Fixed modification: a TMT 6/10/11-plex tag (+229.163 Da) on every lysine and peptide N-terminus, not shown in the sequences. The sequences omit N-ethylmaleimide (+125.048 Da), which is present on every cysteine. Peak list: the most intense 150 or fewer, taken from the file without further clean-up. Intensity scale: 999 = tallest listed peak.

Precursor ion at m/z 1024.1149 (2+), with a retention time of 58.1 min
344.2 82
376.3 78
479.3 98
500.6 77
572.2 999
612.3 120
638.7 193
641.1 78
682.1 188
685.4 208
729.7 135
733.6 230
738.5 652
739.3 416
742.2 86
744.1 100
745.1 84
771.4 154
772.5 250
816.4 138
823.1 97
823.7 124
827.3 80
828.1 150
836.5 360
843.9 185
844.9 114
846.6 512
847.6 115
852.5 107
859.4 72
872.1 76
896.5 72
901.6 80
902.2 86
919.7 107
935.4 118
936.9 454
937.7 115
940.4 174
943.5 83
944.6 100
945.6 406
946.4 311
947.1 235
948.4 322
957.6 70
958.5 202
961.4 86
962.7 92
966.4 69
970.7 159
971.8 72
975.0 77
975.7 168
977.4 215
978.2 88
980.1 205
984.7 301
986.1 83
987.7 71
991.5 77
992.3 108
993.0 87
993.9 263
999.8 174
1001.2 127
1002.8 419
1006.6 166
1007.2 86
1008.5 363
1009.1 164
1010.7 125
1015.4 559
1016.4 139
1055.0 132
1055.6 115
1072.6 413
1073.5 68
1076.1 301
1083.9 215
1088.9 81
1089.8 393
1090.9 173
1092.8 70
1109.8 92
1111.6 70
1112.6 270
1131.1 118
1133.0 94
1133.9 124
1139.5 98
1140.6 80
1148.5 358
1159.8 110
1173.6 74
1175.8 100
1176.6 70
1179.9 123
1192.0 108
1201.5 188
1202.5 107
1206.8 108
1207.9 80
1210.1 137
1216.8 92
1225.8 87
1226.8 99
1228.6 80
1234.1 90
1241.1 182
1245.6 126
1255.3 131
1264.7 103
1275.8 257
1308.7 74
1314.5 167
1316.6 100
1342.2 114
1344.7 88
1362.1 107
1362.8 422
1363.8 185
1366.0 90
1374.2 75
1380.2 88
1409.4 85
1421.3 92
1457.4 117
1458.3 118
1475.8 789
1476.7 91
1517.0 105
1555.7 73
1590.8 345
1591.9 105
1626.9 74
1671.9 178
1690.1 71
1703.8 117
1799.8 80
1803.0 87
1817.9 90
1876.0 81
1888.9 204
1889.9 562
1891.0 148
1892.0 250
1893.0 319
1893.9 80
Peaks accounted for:
y1 +K	376.3
y2 +K	733.6
y3 +L	846.6
y4 +E	975.7
y5 +N	1089.8
y6 +W	1275.8
y7 +S	1362.8
y7++	682.1
y8 +L	1475.8
y8++	738.5
y9 +D	1590.8
y10++ +L	852.5
b1 +N	344.2
b3 +LD	572.2
b4 +L	685.4
b5 +S	772.5
b6 +W	958.5
b7 +N	1072.6
b8 +E	1201.5
b10 +LK	1671.9
b10++	836.5
y4-H2O	957.6
b6-H2O	940.4
a8	1173.6
parent-H2O++	1015.4
y3 isotope	847.6
b7 isotope	1073.5
y5 isotope	1090.9
b8 isotope	1202.5
y7 isotope	1363.8
y8 isotope	1476.7
y9 isotope	1591.9
Peptide matches: {"NLDLSWNELKK": "99%"}
Calculated mass: 2046.2082 Da
Mass error: +3.4 ppm
Matched intensity: 35%
Bonds covered: 10 of 10
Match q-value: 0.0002
Source protein: Nuclear pore complex protein Nup160 (Nup160, Q9Z0W3)
Residues: 452-462
Organism: Mus musculus

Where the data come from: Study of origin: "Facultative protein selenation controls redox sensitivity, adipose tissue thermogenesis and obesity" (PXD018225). Sample origin: Mus musculus. The proteins underwent trypsin digestion. Fragment spectra were generated by CID and measured on LTQ Orbitrap Velos. MS2 resolution: low (0.5 m/z tolerance).